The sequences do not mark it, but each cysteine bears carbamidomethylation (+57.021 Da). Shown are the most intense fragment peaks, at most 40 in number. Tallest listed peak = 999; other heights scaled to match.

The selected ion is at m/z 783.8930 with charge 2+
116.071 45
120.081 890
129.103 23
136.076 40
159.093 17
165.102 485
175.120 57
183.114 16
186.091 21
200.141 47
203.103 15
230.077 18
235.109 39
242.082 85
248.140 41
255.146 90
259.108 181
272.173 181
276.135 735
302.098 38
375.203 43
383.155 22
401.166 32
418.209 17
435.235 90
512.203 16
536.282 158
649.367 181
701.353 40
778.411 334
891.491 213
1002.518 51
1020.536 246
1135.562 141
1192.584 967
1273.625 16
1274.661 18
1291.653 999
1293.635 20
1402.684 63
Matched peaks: y(1) +R = 175.12, y(2) +P = 272.17, y(3) +Y = 435.24, y(4) +T = 536.28, y(5) +I = 649.37, y(6) +E = 778.41, y(7) +I = 891.49, y(8) +E = 1020.54, y(9) +D = 1135.56, y(10) +G = 1192.58, y(11) +V = 1291.65, b(2) +FQ = 276.14, b(3) +V = 375.20, y(2)-17 = 255.15, y(3)-17 = 418.21, y(8)-18 = 1002.52, y(12)-17 = 1402.68, y(12)-18(2+) = 701.35, b(2)-17 = 259.11, a(2) = 248.14, internal GDE = 302.10, internal VGDE = 401.17, F immonium = 120.08, Y immonium = 136.08
Putative peptide: FQVGDEIEITYPR
Estimated probability: 99%
Modifications: none | Elemental formula: C71H107N17O23 | Monoisotopic mass: 1565.7726 Da | Precursor error: -0.7 ppm | Backbone bonds with an ion: 11 of 12 | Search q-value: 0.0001 | Observed mass: 1565.771 Da | Order not fixed by the main ion series: F1-Q2

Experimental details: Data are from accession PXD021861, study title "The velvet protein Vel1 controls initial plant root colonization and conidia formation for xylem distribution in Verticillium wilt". The sample originates from Verticillium dahliae JR2. Conditions of this sample: strain: JR2; material: mycelium; medium: potato dextrose medium; time: 72 h growth; extract: GFP-Trap affinity pull-down. The peptides result from digestion with trypsin. Acquisition was done on Q Exactive HF. The software merged each recognised isotope cluster into one peak at charge 1.